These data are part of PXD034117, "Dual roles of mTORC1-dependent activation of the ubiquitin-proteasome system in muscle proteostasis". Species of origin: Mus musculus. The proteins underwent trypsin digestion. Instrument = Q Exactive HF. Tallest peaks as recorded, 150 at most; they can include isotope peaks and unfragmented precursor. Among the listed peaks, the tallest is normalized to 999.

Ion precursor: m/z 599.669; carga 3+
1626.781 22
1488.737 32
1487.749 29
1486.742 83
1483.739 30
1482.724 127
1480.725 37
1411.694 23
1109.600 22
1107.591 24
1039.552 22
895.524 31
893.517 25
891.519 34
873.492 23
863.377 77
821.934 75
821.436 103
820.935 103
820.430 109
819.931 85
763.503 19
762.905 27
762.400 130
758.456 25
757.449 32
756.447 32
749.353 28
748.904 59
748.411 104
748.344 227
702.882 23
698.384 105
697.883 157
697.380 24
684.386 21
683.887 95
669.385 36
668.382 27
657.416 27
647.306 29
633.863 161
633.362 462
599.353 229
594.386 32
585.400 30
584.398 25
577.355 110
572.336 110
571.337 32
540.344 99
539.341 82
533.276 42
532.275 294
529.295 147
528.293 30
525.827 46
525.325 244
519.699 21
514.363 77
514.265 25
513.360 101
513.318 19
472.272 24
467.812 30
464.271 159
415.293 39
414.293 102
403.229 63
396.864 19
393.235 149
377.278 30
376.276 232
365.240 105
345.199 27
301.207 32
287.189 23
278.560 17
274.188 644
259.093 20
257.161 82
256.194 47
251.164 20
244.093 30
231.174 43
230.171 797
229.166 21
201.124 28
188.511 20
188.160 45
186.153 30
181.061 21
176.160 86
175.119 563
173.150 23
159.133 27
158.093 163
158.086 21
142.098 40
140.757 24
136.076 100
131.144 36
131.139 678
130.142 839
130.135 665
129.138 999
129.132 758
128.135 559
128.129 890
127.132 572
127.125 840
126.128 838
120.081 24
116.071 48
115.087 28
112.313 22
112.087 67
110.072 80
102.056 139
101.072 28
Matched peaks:
  129.138 tag reporter
  128.129 tag reporter
  127.125 tag reporter
  130.142 tag reporter
  126.128 tag reporter
  230.171 whole tag
  129.132 tag reporter
  131.139 tag reporter
  130.135 tag reporter
  274.188 y2
  127.132 tag reporter
  175.119 y1
  128.135 tag reporter
  633.362 b7++
  532.275 y4
  525.325 b5++
  748.344 y6
  158.093 y1-NH3
  633.863 b7++ M+1
  464.271 b2
  697.883 b8++
  393.235 b1
  102.056 immonium E
  762.400 b9++
  577.355 b3
  365.240 a1
  698.384 b8++ M+1
  136.076 immonium Y
  257.161 y2-NH3
  863.377 y7
  112.087 immonium R-NH3
  403.229 y3
  525.827 b5++ M+1
  231.174 whole tag M+1
  533.276 y4 M+1
  131.144 tag reporter
  467.812 b4++
  647.306 y5
  749.353 y6 M+1
  657.416 ALK(tmt)D internal
  762.905 b9++ M+1
  514.265 y4-H2O
  702.882 y10++
  259.093 EE internal
Best candidate: (tmt)-YALK(tmt)DTDEEVR (confidence 0.99)
Modified residues: a TMT 6/10/11-plex tag on the N-terminus and a TMT 6/10/11-plex tag on K4; Formula: C73[13C]8H131N17[15N]2O26; Matched intensity: 77%; Backbone bonds with an ion: 10 of 10; Protein: Ryanodine receptor 1 (Ryr1, E9PZQ0); Residues: 3541-3551; Precursor neutral mass: 1795.985 Da; Residues the ladder does not order: none